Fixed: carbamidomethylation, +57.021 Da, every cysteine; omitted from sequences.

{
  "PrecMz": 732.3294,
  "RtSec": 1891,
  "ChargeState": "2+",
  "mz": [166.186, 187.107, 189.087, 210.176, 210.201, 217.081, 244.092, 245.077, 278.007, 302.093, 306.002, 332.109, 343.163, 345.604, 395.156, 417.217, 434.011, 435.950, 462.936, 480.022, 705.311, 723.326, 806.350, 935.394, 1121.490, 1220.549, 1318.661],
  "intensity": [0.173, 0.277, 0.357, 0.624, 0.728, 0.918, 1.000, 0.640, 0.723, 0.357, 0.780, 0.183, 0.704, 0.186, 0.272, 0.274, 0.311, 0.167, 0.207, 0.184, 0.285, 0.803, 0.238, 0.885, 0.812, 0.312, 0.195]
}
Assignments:
int. VS: 187.107
b2: 244.092
b3: 343.163
y6: 705.311
precursor-H2O 2+: 723.326
y7: 806.350
y8: 935.394
y10: 1121.490
y11: 1220.549
Putative peptide: QDVSVETGEENEK
Match probability: 90%
Not ruled out: n/a
Elemental formula: C58H94N16O28
Calculated mass: 1462.6423 Da
Precursor mass error: +1.3 ppm
Cleavages seen: 5 of 12
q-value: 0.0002
Measured neutral mass: 1462.644 Da
Residues whose order the peaks leave open: Q1-D2, S4-V5, G8-K13

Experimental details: The sample analysed here came from Arabidopsis thaliana. Conditions of this sample: strain: Columbia-0; genotype: wild type. Proteins were subjected to digestion with trypsin. Acquired on Q Exactive HF with HCD.